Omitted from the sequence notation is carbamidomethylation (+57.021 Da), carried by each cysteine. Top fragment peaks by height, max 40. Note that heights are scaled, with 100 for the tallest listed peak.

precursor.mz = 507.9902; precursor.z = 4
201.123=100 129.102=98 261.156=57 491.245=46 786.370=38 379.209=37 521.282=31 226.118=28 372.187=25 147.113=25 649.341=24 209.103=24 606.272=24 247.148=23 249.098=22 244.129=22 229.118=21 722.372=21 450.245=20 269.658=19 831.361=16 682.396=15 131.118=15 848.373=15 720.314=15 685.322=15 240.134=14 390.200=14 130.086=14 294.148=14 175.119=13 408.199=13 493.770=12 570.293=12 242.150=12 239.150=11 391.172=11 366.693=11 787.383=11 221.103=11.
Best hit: LQHAAQM(ox)EQKQNDTENK
Estimated probability: 99%
Molecular formula: C81H133N27O32S | Calculated monoisotopic mass: 2027.9331 Da | Explained intensity: 53% | Cleavages seen: 12 of 16 | Source protein: Inositol 1,4,5-trisphosphate-gated calcium channel ITPR3 (ITPR3, Q14573) | Protein positions: 93-109 | Neutral mass: 2027.932 Da | Order not fixed by the main ion series: L1-Q2, M7-K10
Labelled peaks:
  129.102 y1-18
  130.086 y1-17
  147.113 y1
  209.103 int HA
  242.150 b2
  244.129 y2-17
  261.156 y2
  372.187 y3-18
  379.209 b3
  390.200 y3
  408.199 int QHAA
  450.245 b4
  491.245 y4
  521.282 b5
  606.272 y5
  649.341 b6
  720.314 y6
  848.373 y7

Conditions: The specimen is from Homo sapiens. The sample: clinical group: histologically normal; time: fetal; material: gut; extract: basic reversed-phase peptide fractionation; method: basic reversed-phase fractionation, LTQ Orbitrap Elite; fraction: 23. Enzymatic digestion was performed using trypsin. Fragmentation = HCD.